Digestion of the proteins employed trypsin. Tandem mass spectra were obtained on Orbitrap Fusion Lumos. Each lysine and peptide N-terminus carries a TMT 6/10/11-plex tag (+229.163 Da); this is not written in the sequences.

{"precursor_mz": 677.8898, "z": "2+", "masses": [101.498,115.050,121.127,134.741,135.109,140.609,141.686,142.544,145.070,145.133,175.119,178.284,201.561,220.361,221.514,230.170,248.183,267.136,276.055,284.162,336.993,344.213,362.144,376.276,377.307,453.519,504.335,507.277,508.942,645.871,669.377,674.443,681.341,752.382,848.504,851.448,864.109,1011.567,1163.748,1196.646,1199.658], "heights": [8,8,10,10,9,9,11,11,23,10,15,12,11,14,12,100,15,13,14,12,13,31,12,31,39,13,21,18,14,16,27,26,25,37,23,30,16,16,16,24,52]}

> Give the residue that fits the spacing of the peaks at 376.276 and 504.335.
The match is glutamine (Q): gap 128.059, residue mass 128.059.

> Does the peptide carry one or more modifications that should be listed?
No, there is none to report.

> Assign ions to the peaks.
230.170  cleaved tag
344.213  b1
376.276  y1
504.335  y2
507.277  b2
669.377  precursor-17^2
674.443  y4
681.341  b4
752.382  b5
848.504  y6
851.448  b6
1011.567  y7

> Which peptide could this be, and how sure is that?
NYSSAVQK
Confidence: 99%